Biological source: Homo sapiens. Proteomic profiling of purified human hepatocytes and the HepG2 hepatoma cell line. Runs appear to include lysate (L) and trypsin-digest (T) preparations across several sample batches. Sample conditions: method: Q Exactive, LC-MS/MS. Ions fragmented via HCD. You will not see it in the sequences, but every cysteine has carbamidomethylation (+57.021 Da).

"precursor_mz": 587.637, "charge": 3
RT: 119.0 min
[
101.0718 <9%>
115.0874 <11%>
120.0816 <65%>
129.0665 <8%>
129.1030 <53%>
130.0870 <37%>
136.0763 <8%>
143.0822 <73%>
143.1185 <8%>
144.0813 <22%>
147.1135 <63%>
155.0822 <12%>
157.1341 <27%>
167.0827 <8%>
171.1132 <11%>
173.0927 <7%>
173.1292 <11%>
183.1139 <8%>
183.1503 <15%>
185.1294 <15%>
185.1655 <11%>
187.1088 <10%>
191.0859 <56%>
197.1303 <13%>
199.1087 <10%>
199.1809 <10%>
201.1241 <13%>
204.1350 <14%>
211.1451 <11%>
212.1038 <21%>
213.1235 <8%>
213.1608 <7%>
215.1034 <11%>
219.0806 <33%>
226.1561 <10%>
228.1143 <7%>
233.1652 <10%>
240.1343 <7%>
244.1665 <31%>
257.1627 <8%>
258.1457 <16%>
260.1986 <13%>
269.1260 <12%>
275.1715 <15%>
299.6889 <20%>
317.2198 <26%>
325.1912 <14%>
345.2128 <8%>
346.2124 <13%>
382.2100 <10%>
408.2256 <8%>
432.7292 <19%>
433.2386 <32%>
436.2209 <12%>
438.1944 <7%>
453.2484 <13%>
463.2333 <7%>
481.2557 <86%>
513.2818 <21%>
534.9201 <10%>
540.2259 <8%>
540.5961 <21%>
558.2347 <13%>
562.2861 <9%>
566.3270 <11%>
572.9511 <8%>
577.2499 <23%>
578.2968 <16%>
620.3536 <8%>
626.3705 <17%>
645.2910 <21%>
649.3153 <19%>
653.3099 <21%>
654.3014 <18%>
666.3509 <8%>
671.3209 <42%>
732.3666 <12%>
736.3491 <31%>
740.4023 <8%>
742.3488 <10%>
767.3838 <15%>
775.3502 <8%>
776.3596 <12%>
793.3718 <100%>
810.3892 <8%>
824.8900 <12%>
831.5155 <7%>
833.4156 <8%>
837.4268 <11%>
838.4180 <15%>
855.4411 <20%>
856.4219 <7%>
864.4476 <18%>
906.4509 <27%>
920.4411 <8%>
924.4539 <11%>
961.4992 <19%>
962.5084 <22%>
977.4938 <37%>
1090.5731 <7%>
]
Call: SMAGPNLIAIGSSESAQK [confident]
Matched intensity: 41%; Source protein: N(G),N(G)-dimethylarginine dimethylaminohydrolase 1 (DDAH1, O94760); Organism: Homo sapiens; Measured neutral mass: 1759.889 Da; Order taken from the database: A3-N6
Peak labels:
imm Q: 101.0718
y1-18: 129.1030
y1-17: 130.0870
y1: 147.1135
a2: 191.0859
b2: 219.0806
y2-18: 257.1627
y2-17: 258.1457
int GPN: 269.1260
y2: 275.1715
y3: 346.2124
int GPNL: 382.2100
y4: 433.2386
b6-18: 540.2259
b6: 558.2347
y5: 562.2861
y6: 649.3153
b7-18: 653.3099
b7-17: 654.3014
b7: 671.3209
y7: 736.3491
b8-17: 767.3838
y8-18: 775.3502
y8: 793.3718
y17(2+): 837.4268
b9-17: 838.4180
b9: 855.4411
y9: 906.4509
y10: 977.4938
y11: 1090.5731